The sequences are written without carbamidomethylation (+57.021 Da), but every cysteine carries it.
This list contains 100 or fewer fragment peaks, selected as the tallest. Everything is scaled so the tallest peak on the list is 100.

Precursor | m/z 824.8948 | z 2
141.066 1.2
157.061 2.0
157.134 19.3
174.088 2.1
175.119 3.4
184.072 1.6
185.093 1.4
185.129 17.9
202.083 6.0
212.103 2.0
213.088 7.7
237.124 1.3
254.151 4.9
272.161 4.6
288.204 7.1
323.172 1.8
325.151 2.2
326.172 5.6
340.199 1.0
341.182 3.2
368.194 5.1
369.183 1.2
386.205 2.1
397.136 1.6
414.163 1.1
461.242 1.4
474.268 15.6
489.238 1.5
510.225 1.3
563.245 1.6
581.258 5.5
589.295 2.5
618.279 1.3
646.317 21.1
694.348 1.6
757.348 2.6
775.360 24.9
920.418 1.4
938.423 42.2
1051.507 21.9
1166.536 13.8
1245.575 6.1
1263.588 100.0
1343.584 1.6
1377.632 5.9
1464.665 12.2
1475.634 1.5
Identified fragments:
y1 +R	175.119
y2 +L	288.204
y4 +GE	474.268
y5 +D	589.295
y6 +G	646.317
y7 +E	775.360
y8 +Y	938.423
y9 +L	1051.507
y10 +D	1166.536
y11 +P	1263.588
y12 +N	1377.632
y13 +S	1464.665
b2 +AL	185.129
b3 +S	272.161
b4 +N	386.205
y7-H2O	757.348
y8-H2O	920.418
y11-H2O	1245.575
b3-H2O	254.151
b4-H2O	368.194
b6-NH3	581.258
b7-NH3	694.348
b13-H2O	1343.584
a2	157.134
internal SN-CO	174.088
internal SN-H2O	184.072
internal PD-CO	185.093
internal SN	202.083
internal NP	212.103
internal PD	213.088
internal PDL	326.172
internal SNPD	414.163
internal PDLY	489.238
internal PDLYE	618.279
ID: ALSNPDLYEGDGELR
How sure: confident, 99%
Mods: none
Monoisotopic mass: 1647.7740 Da
Error: +0.6 ppm
Explained intensity: 95%
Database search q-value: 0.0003
Stretches of unproven order: A1-L2, G12-E13

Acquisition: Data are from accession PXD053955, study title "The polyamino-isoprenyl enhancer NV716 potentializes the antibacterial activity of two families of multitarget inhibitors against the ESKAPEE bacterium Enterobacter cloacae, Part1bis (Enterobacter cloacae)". Sampled organism(s): Enterobacter cloacae. The sample: strain: ATCC 23355; material: cell lysate; extract: streptavidin enrichment of click-labelled proteins. The protease here was trypsin. Instrument of acquisition: Q Exactive Plus. The peak lists were processed by MaxQuant, which moves fragments of known charge to their 1+ m/z.